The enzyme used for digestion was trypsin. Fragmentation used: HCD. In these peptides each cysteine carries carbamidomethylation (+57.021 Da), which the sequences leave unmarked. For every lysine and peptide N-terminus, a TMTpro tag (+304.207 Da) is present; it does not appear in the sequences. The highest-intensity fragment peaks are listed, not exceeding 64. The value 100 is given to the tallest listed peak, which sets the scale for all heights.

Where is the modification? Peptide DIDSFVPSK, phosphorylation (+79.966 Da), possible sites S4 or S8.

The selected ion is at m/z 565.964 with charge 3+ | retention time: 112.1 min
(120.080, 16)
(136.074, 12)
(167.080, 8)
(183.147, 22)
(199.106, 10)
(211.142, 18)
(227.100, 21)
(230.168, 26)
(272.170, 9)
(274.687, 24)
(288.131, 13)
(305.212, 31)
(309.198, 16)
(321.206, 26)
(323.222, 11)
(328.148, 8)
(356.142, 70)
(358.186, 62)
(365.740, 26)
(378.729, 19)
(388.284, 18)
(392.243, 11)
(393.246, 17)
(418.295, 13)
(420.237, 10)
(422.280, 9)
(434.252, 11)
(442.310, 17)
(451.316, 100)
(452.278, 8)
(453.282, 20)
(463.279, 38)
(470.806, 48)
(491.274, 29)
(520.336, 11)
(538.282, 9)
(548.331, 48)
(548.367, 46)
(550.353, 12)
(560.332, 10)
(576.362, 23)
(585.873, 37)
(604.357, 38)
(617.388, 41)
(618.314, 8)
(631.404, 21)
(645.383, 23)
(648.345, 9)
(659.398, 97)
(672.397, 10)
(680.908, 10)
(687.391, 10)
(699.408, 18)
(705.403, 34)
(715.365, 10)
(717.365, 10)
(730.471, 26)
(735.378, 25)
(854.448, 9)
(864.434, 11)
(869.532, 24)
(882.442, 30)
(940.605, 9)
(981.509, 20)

For y3++ at 358.186, b4 at 735.378 and b5 at 882.442, S8 gives a match and placement on S4 gives none. Site = S8; peptide = DIDSFVPS[Phospho]K.

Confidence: 99%
Peak labels:
451.316 → y1
618.314 → y2
715.365 → y3
358.186 → y3++
420.237 → b1
648.345 → b3
735.378 → b4
882.442 → b5
981.509 → b6
520.336 → y2-H3PO4
617.388 → y3-H3PO4
309.198 → y3-H3PO4++
717.365 → b4-H2O
864.434 → b5-H2O
392.243 → a1
854.448 → a5
120.080 → Imm-F
305.212 → cleaved tag